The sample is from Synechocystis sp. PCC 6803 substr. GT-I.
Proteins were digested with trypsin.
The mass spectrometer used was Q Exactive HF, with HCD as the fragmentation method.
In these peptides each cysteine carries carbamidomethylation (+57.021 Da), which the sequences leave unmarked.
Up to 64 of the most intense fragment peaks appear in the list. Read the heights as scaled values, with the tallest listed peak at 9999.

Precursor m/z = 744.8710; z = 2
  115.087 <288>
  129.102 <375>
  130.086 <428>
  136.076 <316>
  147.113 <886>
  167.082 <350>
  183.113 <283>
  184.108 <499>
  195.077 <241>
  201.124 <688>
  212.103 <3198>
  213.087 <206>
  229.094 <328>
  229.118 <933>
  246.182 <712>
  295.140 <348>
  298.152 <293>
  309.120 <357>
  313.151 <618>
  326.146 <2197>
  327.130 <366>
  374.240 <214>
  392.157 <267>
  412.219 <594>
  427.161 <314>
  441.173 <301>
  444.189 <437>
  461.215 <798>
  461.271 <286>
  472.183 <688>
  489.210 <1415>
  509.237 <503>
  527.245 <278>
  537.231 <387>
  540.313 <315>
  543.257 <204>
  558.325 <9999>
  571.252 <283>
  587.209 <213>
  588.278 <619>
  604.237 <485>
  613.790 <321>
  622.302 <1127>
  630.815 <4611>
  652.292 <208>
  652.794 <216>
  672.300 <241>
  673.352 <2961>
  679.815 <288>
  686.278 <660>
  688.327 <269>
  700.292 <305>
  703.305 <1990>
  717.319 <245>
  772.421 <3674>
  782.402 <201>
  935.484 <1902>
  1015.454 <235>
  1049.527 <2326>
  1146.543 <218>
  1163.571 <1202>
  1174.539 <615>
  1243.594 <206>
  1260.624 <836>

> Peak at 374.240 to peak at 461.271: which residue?
Observed difference: 87.031. Matching residue: serine (S). Residue mass: 87.032.

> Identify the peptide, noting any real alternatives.
IDPNNYVDPSQVK, 99%

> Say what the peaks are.
147.113 y1
246.182 y2
374.240 y3
461.271 y4
558.325 y5
673.352 y6
772.421 y7
935.484 y8
1049.527 y9
1163.571 y10
1260.624 y11
630.815 y11^2+
688.327 y12^2+
229.118 b2
717.319 b6
129.102 y1-H2O
130.086 y1-NH3
540.313 y5-H2O
1146.543 y10-NH3
1243.594 y11-NH3
622.302 y11-NH3^2+
679.815 y12-NH3^2+
537.231 b5-NH3
700.292 b6-NH3
201.124 a2
184.108 internal PN-CO
212.103 internal PN
213.087 internal DP
229.094 internal NN
295.140 internal PSQ-H2O
313.151 internal PSQ
326.146 internal PNN
327.130 internal DPN
392.157 internal NNY
412.219 internal PSQV
441.173 internal DPNN
489.210 internal PNNY
588.278 internal PNNYV
703.305 internal PNNYVD
136.076 immonium Y

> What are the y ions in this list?
y1, y2, y3, y4, y5, y6, y7, y8, y9, y10, y11 and y12.